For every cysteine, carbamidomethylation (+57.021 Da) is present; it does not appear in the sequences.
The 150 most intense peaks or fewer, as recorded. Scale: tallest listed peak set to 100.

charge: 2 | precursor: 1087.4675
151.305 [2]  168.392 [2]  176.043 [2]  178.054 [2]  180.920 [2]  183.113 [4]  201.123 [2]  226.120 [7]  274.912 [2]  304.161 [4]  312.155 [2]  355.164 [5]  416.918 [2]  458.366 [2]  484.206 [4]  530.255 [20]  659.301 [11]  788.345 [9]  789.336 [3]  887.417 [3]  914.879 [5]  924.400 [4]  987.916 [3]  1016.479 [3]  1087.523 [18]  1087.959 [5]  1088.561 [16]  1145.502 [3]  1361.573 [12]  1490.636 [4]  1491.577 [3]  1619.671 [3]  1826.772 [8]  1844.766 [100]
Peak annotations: y2 +ER (304.161), y4 +PE (530.255), y5 +E (659.301), y6 +E (788.345), y7 +V (887.417), y9 +EE (1145.502), y11 +SE (1361.573), y12 +E (1490.636), y13 +E (1619.671), y15 +PQ (1844.766), b2 +VT (201.123), y15-H2O (1826.772), b2-H2O (183.113), b3-H2O (312.155), internal PQ (226.120), internal EPQ (355.164), internal EPQE (484.206)
Proposed peptides: {"VTEPQEESEEEVEEPEER": 0.99}
Modified residues: none
Precursor mass error: +1.0 ppm
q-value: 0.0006
Source protein: Ras GTPase-activating protein-binding protein 1 (G3BP1, Q13283)
Residues: 142-159
Precursor neutral mass: 2172.920 Da
Residues whose order the peaks leave open: V1-T2, P4-Q5, S8-E9, P15-E16, E17-R18

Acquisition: The specimen is from Homo sapiens. Experimental condition: strain: HEK293T; material: cell lysate immunoprecipitate; genotype: overexpression of tagged ZMYND8, ubiquitin and SPOP. The enzyme used for digestion was trypsin. Spectra were acquired on LTQ Orbitrap Elite. Fragment m/z values are singly charged equivalents where a charge could be assigned, and as recorded otherwise.